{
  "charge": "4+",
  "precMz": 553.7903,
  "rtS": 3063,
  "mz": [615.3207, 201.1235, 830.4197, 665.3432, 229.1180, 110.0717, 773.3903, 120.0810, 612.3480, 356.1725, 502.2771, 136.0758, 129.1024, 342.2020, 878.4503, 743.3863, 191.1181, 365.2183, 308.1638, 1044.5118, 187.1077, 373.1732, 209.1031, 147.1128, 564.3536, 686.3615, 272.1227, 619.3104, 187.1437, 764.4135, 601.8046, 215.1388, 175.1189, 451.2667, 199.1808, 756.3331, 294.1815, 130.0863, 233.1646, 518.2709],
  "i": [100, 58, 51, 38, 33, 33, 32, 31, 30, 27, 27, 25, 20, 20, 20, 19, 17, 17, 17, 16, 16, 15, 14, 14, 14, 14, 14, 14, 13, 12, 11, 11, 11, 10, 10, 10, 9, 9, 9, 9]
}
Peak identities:
147.1128 y1 +K
294.1815 y2 +F
365.2183 y3 +A
502.2771 y4 +H
665.3432 y5 +Y
764.4135 y6 +V
878.4503 y7 +N
356.1725 b3 +FAH
756.3331 b7
129.1024 y1-H2O
130.0863 y1-NH3
601.8046 b11-H2O(2+)
191.1181 a2
110.0717 imm(H)
120.0810 imm(F)
136.0758 imm(Y)
Call: FAHIDGDHLTLLNVYHAFK with an M+1 precursor
ID confidence: 0.90
Share of listed intensity explained: 37%
Protein: ATP-dependent RNA helicase DHX15 (DHX15, O43143)
Species: Homo sapiens
Observed mass: 2211.132 Da (M+1 peak)
Order not fixed by the main ion series: F1-H3, I4-D7, H8-L12

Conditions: The sample analysed here came from Homo sapiens. The digestion used trypsin. Precursor fragmentation: HCD.